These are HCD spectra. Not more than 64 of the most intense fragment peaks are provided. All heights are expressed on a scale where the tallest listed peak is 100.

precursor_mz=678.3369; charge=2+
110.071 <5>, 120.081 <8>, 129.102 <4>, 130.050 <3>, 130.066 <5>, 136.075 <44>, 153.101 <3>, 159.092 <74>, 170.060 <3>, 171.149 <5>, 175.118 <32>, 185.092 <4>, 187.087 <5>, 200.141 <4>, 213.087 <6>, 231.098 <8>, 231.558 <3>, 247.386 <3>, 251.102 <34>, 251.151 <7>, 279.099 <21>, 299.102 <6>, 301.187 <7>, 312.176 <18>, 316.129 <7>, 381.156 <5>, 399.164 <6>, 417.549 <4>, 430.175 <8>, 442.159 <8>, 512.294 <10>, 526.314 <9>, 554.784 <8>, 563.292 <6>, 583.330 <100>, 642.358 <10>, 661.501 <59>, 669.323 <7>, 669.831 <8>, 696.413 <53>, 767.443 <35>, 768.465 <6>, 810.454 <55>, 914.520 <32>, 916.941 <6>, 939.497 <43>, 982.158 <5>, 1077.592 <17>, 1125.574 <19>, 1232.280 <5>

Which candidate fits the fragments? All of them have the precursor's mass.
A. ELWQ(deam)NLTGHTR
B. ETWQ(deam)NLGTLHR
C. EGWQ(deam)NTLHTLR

(B)

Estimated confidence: near certain
Peak labels: {"Imm-H": 110.071, "Imm-W": 159.092, "y1": 175.118, "b2-H2O": 213.087, "b2": 231.098, "internal LH": 251.151, "y2": 312.176, "internal WQ(deam)": 316.129, "b3-H2O": 399.164, "y4": 526.314, "y9-NH3^2+": 554.784, "y9^2+": 563.292, "y5": 583.330, "parent-H2O^2+": 669.323, "parent-NH3^2+": 669.831, "y6": 696.413, "y7": 810.454, "y8": 939.497, "y9": 1125.574}